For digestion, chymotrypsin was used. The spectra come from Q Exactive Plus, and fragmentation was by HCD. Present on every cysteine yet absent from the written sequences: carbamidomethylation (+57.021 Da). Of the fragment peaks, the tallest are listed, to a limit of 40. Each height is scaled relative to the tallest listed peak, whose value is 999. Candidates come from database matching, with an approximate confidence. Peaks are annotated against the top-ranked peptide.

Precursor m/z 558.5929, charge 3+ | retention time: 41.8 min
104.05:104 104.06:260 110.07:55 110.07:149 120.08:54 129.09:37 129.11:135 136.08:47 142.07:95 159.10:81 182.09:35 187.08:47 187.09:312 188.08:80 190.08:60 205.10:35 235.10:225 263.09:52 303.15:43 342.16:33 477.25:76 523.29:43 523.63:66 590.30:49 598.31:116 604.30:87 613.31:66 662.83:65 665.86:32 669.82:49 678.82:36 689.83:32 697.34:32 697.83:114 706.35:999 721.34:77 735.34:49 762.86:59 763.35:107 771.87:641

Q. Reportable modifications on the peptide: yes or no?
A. None to report.

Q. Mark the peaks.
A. 342.16 is y2, 477.25 is y7++, 598.31 is y9++, 662.83 is y10++, 706.35 is y11++, 771.87 is y12++, 735.34 is b12++, 697.34 is y11-H2O++, 697.83 is y11-NH3++, 762.86 is y12-H2O++, 763.35 is y12-NH3++

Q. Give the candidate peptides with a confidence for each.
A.
- MMSELENRRGQHW | 99%

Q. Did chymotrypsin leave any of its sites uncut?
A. The missed-cleavage count is 1, with no cut after L5.

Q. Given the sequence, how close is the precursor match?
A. Against the calculated m/z of 558.5927, the error is +0.4 ppm.